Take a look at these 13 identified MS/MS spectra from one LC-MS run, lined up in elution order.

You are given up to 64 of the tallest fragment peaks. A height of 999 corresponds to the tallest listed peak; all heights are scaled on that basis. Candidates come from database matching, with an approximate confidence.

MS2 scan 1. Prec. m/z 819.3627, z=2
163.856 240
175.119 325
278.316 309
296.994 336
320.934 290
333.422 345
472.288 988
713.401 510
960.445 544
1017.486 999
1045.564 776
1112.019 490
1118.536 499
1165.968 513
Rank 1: SNSSGSTGGGDMQPSLR (very likely, 90%)
Elemental formula: C62H104N22O28S; Protein's organism: Canis lupus
Explained peaks: 175.119 -> y1, 472.288 -> y4, 960.445 -> y9, 1017.486 -> y10, 1118.536 -> y11

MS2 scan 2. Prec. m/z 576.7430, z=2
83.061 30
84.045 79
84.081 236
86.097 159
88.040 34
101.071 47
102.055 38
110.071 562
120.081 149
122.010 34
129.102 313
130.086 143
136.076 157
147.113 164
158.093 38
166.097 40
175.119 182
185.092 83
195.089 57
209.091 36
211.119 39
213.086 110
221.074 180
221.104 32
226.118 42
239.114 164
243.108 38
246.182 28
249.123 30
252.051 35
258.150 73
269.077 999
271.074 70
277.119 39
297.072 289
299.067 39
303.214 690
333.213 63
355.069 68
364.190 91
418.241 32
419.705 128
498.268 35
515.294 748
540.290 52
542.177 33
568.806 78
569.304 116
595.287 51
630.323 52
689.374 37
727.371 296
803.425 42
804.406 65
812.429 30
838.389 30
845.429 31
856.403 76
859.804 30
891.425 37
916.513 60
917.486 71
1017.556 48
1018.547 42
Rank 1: C[+45.9877]FEPDPDKR (very likely, 90%)
Protein's organism: Canis lupus
Explained peaks: 84.045 -> imm. E-H2O, 84.081 -> imm. K-NH3, 88.040 -> imm. D, 102.055 -> imm. E, 120.081 -> imm. F, 122.010 -> a1, 158.093 -> y1-NH3, 175.119 -> y1, 185.092 -> int(PD-CO), 213.086 -> int(PD), 249.123 -> int(FE-CO), 258.150 -> y4++, 269.077 -> a2, 277.119 -> int(FE), 297.072 -> b2, 303.214 -> y2, 364.190 -> y6++, 418.241 -> y3, 419.705 -> y7-H2O++, 498.268 -> y4-NH3, 515.294 -> y4, 630.323 -> y5, 727.371 -> y6

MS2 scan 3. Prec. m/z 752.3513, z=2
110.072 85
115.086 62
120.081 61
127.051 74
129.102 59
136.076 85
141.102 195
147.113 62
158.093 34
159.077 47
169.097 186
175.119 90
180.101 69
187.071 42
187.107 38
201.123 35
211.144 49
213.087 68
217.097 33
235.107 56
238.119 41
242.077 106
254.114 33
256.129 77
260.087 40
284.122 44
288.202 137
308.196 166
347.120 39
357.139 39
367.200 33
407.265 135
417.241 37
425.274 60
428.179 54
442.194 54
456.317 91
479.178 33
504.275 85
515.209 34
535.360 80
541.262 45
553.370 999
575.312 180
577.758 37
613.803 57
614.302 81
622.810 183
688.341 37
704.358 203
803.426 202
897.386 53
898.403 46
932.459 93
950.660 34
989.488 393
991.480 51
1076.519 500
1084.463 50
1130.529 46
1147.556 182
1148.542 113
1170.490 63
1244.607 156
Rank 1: GSDPASGEVEASELR (near certain, 99%)
Elemental formula: C60H98N18O27; Protein's organism: Canis lupus
Explained peaks: 127.051 -> b2-H2O, 141.102 -> int(PA-CO), 158.093 -> y1-NH3, 159.077 -> int(AS), 169.097 -> int(PA), 175.119 -> y1, 187.071 -> int(GE), 213.087 -> int(DP), 238.119 -> int(PAS-H2O), 242.077 -> b3-H2O, 256.129 -> int(PAS), 260.087 -> b3, 284.122 -> int(DPA), 288.202 -> y2, 357.139 -> b4, 417.241 -> y3, 428.179 -> b5, 442.194 -> int(PASGE), 504.275 -> y4, 515.209 -> b6, 541.262 -> int(PASGEV), 575.312 -> y5, 613.803 -> y12-H2O++, 614.302 -> y12-NH3++, 622.810 -> y12++, 704.358 -> y6, 803.426 -> y7, 932.459 -> y8, 989.488 -> y9, 1076.519 -> y10, 1130.529 -> y11-NH3, 1147.556 -> y11, 1244.607 -> y12

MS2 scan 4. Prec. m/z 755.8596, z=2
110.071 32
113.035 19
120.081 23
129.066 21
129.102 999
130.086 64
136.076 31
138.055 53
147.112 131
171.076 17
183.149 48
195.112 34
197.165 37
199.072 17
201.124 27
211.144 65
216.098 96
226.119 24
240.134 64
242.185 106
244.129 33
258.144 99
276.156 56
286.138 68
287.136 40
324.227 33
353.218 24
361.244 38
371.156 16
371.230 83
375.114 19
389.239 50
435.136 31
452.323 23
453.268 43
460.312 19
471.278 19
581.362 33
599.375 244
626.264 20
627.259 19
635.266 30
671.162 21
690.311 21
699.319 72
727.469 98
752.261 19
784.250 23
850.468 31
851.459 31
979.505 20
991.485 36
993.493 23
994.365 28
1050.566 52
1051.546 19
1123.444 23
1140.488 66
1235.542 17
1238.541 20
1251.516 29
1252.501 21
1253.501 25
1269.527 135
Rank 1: LKEC[+45.9877]C[+45.9877]DKPLLEK (very likely, 90%)
Protein's organism: Bos taurus
Explained peaks: 129.102 -> y1-H2O, 130.086 -> y1-NH3, 147.112 -> y1, 242.185 -> b2, 258.144 -> y2-H2O, 276.156 -> y2, 324.227 -> int(PLL), 353.218 -> b3-H2O, 371.230 -> b3, 389.239 -> y3, 452.323 -> int(KPLL), 453.268 -> int(PLLE), 581.362 -> y5-H2O, 599.375 -> y5, 626.264 -> y10-H2O++, 635.266 -> y10++, 690.311 -> y11-H2O++, 699.319 -> y11++, 727.469 -> y6, 784.250 -> b6, 991.485 -> y8, 1123.444 -> y9-NH3, 1140.488 -> y9, 1235.542 -> b10, 1251.516 -> y10-H2O, 1252.501 -> y10-NH3, 1253.501 -> y10-NH3 isotope, 1269.527 -> y10

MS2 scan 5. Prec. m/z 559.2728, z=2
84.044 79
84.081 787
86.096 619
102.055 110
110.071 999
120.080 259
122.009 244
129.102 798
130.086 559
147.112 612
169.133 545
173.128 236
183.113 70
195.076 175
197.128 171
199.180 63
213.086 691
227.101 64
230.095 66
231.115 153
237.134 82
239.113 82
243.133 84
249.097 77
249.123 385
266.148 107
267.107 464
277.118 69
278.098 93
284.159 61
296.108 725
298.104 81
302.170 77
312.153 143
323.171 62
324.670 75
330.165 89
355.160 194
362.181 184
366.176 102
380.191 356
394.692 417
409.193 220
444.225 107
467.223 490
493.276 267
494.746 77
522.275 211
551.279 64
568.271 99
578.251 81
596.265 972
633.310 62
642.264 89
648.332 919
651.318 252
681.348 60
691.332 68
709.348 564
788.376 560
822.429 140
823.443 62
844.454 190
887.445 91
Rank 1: [+42.0106]-STVHEILC[+45.9877]K (very likely, 90%)
Explained peaks: 84.044 -> imm. E-H2O, 84.081 -> imm. K-NH3, 86.096 -> imm. L/I, 102.055 -> a1, 110.071 -> imm. H, 129.102 -> y1-H2O, 130.086 -> y1-NH3, 147.112 -> y1, 213.086 -> b2-H2O, 237.134 -> int(VH), 239.113 -> int(HE-CO), 243.133 -> int(EI), 249.097 -> int(HE-H2O), 267.107 -> int(HE), 278.098 -> y2-H2O, 296.108 -> y2, 302.170 -> a3, 312.153 -> b3-H2O, 330.165 -> b3, 362.181 -> int(HEI-H2O), 366.176 -> int(VHE), 380.191 -> int(HEI), 394.692 -> y6++, 409.193 -> y3, 444.225 -> y7++, 467.223 -> b4, 493.276 -> int(HEIL), 494.746 -> y8++, 522.275 -> y4, 568.271 -> a5, 578.251 -> b5-H2O, 596.265 -> b5, 633.310 -> y5-H2O, 651.318 -> y5, 691.332 -> b6-H2O, 709.348 -> b6, 788.376 -> y6, 822.429 -> b7, 887.445 -> y7

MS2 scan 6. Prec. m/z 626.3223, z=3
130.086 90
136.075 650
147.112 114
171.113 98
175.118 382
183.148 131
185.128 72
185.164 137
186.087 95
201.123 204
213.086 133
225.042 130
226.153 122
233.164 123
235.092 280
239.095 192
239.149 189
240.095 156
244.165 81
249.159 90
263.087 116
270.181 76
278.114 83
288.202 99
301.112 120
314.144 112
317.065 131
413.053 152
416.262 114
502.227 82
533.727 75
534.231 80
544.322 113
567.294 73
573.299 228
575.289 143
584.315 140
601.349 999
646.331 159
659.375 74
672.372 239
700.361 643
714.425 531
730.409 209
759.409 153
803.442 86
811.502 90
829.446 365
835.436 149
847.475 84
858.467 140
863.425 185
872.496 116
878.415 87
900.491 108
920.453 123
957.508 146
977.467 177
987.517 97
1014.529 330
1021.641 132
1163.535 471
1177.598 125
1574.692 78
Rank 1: VRPC[+45.9877]VVYGGADIGQQIR (very likely, 90%)
Explained peaks: 136.075 -> imm. Y, 171.113 -> int(IG), 175.118 -> y1, 186.087 -> int(GQ), 239.149 -> b2-NH3, 278.114 -> int(YGG), 288.202 -> y2, 301.112 -> int(GGAD), 314.144 -> int(GQQ), 416.262 -> y3, 502.227 -> b4, 544.322 -> y4, 584.315 -> y5-NH3, 601.349 -> y5, 672.372 -> a6, 700.361 -> b6, 714.425 -> y6, 829.446 -> y7, 835.436 -> a7, 863.425 -> b7, 900.491 -> y8, 920.453 -> b8, 957.508 -> y9, 977.467 -> b9, 1014.529 -> y10, 1163.535 -> b11, 1177.598 -> y11

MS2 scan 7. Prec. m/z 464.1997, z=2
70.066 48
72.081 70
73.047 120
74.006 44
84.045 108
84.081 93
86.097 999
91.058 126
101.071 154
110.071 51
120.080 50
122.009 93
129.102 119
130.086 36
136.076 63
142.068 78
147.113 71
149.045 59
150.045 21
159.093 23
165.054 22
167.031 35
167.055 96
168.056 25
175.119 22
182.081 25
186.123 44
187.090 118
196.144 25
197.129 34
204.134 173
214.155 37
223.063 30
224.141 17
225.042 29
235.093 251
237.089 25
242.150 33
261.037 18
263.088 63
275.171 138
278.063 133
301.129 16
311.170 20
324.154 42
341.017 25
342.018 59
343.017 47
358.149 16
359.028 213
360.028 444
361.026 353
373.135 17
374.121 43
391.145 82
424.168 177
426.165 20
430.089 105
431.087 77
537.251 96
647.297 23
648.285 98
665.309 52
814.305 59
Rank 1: LC[+45.9877]QLC[+45.9877]AGK (very likely, 90%)
Protein's organism: Bos taurus
Explained peaks: 84.045 -> imm. Q-NH3, 84.081 -> imm. K-NH3, 86.097 -> imm. L/I, 101.071 -> imm. Q, 129.102 -> y1-H2O, 130.086 -> y1-NH3, 147.113 -> y1, 186.123 -> y2-H2O, 204.134 -> y2, 235.093 -> a2, 263.088 -> b2, 275.171 -> y3, 278.063 -> int(C[+45.9877]AG), 373.135 -> b3-H2O, 374.121 -> b3-NH3, 391.145 -> b3, 424.168 -> y4, 537.251 -> y5, 648.285 -> y6-NH3, 665.309 -> y6, 814.305 -> y7

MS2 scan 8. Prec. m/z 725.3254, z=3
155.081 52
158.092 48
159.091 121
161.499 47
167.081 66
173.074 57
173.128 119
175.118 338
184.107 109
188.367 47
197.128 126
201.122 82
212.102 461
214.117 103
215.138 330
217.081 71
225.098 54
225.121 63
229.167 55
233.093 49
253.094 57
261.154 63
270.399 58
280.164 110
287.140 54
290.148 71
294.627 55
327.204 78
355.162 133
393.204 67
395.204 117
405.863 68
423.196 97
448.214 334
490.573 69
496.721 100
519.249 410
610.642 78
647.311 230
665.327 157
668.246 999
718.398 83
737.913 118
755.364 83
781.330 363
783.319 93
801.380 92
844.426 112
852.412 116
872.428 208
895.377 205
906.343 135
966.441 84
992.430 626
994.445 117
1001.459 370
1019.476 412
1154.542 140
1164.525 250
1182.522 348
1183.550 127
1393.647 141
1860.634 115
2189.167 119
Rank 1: ELGLDHPGAEYPNIC[+45.9877]AGTDR (very likely, 90%)
Explained peaks: 155.081 -> int(PG), 158.092 -> y1-NH3, 175.118 -> y1, 184.107 -> int(PN-CO), 212.102 -> int(PN), 215.138 -> a2, 217.081 -> int(TD), 225.098 -> int(DH-CO), 225.121 -> b2-H2O, 253.094 -> int(DH), 290.148 -> y2, 355.162 -> int(PGAE), 423.196 -> int(GLDH), 448.214 -> y4, 496.721 -> y9++, 519.249 -> y5, 647.311 -> b6-H2O, 665.327 -> b6, 668.246 -> y6, 781.330 -> y7, 801.380 -> b8-H2O, 872.428 -> b9-H2O, 895.377 -> y8, 966.441 -> y18++, 992.430 -> y9, 1001.459 -> b10-H2O, 1019.476 -> b10, 1154.542 -> a11, 1164.525 -> b11-H2O, 1182.522 -> b11, 1393.647 -> b13

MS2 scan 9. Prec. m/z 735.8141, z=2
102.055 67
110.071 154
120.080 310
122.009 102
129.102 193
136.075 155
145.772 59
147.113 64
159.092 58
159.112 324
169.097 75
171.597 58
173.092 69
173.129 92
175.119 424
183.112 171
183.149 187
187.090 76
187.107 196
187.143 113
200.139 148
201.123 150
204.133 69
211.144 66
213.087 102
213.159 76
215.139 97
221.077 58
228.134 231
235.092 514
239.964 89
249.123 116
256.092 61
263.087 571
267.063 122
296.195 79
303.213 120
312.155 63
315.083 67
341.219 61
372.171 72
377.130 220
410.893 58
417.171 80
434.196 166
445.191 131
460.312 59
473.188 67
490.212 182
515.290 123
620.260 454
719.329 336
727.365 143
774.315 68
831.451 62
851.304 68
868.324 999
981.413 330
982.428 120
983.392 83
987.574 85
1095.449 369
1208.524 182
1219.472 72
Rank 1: LC[+45.9877]LNIC[+45.9877]VGESGDR (very likely, 90%)
Explained peaks: 102.055 -> imm. E, 175.119 -> y1, 200.139 -> int(LN-CO), 228.134 -> int(LN), 235.092 -> a2, 263.087 -> b2, 341.219 -> int(LNI), 377.130 -> int(C[+45.9877]LN), 417.171 -> y4-NH3, 434.196 -> y4, 473.188 -> b4-NH3, 490.212 -> b4, 620.260 -> y6, 719.329 -> y7, 851.304 -> y8-NH3, 868.324 -> y8, 981.413 -> y9, 1095.449 -> y10, 1208.524 -> y11

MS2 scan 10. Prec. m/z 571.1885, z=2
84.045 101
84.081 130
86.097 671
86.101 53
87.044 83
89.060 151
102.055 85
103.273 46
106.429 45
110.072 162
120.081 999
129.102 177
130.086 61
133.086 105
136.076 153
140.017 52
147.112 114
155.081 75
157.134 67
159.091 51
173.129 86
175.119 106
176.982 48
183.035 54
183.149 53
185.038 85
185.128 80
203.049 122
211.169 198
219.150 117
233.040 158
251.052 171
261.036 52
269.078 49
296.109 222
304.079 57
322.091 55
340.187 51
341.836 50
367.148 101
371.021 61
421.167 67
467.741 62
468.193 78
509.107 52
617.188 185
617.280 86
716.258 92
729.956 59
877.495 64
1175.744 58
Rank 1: EC[+45.9877]FVC[+45.9877]TAC[+45.9877]K (very likely, 90%)
Protein's organism: Canis lupus
Explained peaks: 84.045 -> imm. E-H2O, 84.081 -> imm. K-NH3, 102.055 -> a1, 120.081 -> imm. F, 129.102 -> y1-H2O, 130.086 -> y1-NH3, 147.112 -> y1, 251.052 -> a2, 261.036 -> b2-H2O, 296.109 -> y2, 367.148 -> y3, 468.193 -> y4, 617.188 -> y5, 716.258 -> y6

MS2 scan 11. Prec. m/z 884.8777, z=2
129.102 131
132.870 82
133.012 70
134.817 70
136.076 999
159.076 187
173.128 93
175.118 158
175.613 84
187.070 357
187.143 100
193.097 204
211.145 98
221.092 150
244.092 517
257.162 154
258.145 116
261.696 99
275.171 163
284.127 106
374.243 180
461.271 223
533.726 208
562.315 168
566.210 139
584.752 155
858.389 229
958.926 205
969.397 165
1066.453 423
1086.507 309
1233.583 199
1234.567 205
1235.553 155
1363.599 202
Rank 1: DAGYEFDIC[+45.9877]FTSVQK (very likely, 90%)
Protein's organism: Canis lupus
Explained peaks: 129.102 -> y1-H2O, 136.076 -> imm. Y, 159.076 -> a2, 187.070 -> b2, 193.097 -> int(GY-CO), 221.092 -> int(GY), 244.092 -> b3, 257.162 -> y2-H2O, 258.145 -> y2-NH3, 275.171 -> y2, 374.243 -> y3, 461.271 -> y4, 562.315 -> y5, 858.389 -> y7, 1086.507 -> y9, 1233.583 -> y10

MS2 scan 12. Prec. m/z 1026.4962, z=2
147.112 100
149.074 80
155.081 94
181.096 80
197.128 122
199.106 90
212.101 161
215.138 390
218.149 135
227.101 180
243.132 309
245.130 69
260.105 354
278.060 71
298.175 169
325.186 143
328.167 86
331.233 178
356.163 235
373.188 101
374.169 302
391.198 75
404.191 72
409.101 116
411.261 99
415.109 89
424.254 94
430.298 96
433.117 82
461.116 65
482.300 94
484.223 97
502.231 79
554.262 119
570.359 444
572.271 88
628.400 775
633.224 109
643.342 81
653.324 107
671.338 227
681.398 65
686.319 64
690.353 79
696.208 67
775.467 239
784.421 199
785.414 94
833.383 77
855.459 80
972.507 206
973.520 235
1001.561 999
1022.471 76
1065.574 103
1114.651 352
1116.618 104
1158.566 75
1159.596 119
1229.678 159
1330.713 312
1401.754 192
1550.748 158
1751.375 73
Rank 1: ELMQC[+45.9877]ATDLPEFPTVLAK (very likely, 90%)
Explained peaks: 147.112 -> y1, 181.096 -> int(PT-H2O), 199.106 -> int(PT), 215.138 -> a2, 218.149 -> y2, 227.101 -> int(PE), 243.132 -> b2, 245.130 -> int(LM), 260.105 -> int(MQ), 278.060 -> int(QC[+45.9877]), 298.175 -> int(PTV), 331.233 -> y3, 356.163 -> b3-H2O, 373.188 -> int(LMQ), 374.169 -> b3, 409.101 -> int(MQC[+45.9877]), 411.261 -> int(PTVL), 430.298 -> y4, 484.223 -> b4-H2O, 502.231 -> b4, 572.271 -> int(PEFPT), 628.400 -> y6, 633.224 -> b5-H2O, 671.338 -> int(PEFPTV), 775.467 -> y7, 1001.561 -> y9, 1114.651 -> y10, 1229.678 -> y11, 1330.713 -> y12, 1401.754 -> y13, 1550.748 -> y14

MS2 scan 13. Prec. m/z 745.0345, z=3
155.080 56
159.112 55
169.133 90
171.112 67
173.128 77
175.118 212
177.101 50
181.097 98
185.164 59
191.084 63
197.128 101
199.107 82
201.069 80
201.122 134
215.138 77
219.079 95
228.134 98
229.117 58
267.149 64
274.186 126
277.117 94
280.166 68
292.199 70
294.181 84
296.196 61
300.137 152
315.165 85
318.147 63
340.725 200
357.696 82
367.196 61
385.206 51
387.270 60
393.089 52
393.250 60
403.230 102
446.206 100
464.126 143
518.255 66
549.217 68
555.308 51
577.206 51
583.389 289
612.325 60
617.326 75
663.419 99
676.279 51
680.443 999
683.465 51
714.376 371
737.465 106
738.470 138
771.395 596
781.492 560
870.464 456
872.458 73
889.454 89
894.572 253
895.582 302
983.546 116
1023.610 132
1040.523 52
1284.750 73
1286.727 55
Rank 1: GGC[+45.9877]EAIVDTGTSLIVGPVDEVR (very likely, 90%)
Explained peaks: 175.118 -> y1, 274.186 -> y2, 357.696 -> y6++, 393.089 -> b4, 403.230 -> y3, 464.126 -> b5, 518.255 -> y4, 549.217 -> a6, 577.206 -> b6, 617.326 -> y5, 676.279 -> b7, 714.376 -> y6, 771.395 -> y7, 870.464 -> y8, 983.546 -> y9

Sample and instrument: The sample comes from Canis lupus familiaris. Sample conditions: strain: MDCK; material: cells; genotype: FLAG-tagged ASK1 stable expression with tetracycline-inducible Scrib shRNA; extract: biotin switch, anti-FLAG immunoprecipitation of ASK1, trypsin digest. The proteins were cleaved with trypsin. Which instrument? Q Exactive.